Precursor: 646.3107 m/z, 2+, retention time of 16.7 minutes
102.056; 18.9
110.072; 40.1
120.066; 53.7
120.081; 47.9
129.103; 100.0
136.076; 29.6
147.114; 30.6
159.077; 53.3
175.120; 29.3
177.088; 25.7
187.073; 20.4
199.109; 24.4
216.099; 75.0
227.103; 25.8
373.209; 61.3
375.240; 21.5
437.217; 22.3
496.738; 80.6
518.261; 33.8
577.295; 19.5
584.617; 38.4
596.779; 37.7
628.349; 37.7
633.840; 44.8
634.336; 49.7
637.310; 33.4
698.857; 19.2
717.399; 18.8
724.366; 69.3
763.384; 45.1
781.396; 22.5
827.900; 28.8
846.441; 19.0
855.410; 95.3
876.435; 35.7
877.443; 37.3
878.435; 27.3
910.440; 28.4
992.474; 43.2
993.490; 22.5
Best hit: VAEHMFSDTVR
Posterior probability: 99%
Lower-ranked matches: none
Mods: none
Calculated monoisotopic mass: 1290.6027 Da
Matched intensity: 36%
Bond coverage: 7 of 10
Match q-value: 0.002
Termini: one end was not made by the enzyme
Residues the ladder does not order: A2-E3, S7-D8, T9-V10
Peak annotations: immonium E (102.056), immonium H (110.072), immonium F (120.081), y1 (175.120), y3 (375.240), b4 (437.217), y8++ (496.738), y5 (577.295), y10++ (596.779), precursor-H2O++ (637.310), y6 (724.366), y7 (855.410), y8 (992.474)

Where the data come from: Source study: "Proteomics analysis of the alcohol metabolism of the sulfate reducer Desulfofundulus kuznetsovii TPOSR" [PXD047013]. Biological source: Desulfofundulus sp. TPOSR. Cleaved with trypsin. Which instrument and fragmentation? Orbitrap Exploris 480 and HCD.